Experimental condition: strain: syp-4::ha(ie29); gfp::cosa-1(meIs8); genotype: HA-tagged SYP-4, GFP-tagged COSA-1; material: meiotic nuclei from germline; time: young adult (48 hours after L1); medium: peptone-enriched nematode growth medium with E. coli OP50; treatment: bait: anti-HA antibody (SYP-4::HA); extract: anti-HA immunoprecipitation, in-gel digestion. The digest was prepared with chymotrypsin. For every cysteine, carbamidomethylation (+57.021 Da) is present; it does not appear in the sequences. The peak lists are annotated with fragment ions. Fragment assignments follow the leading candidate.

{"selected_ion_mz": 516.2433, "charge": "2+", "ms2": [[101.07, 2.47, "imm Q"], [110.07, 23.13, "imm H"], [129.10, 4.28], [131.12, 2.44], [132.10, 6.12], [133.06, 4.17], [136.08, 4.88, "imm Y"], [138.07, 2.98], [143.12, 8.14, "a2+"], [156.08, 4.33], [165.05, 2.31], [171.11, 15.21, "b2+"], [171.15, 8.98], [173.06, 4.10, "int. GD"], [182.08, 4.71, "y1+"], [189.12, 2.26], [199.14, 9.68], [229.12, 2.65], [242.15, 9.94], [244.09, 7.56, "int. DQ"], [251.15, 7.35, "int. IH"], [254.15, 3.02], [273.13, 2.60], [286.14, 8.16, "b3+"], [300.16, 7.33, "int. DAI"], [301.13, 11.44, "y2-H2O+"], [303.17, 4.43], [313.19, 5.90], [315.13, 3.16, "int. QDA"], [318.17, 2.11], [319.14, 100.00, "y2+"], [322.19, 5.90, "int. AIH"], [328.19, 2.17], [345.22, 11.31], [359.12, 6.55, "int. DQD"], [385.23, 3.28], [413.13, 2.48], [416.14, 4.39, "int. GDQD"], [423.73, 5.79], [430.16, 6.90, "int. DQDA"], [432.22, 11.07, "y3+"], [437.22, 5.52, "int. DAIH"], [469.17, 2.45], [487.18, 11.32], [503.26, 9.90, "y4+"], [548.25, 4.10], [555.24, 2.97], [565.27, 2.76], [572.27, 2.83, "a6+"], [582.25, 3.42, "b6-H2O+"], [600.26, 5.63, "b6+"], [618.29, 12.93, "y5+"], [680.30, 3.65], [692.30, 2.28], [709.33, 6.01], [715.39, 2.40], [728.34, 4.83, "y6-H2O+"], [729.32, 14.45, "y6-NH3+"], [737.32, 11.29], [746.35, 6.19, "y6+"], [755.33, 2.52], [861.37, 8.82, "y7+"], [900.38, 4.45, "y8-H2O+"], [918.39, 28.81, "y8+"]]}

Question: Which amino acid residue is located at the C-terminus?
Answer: It is tyrosine (Y).

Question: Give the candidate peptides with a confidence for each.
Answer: LGDQDAIHY
Assignment confidence: 99%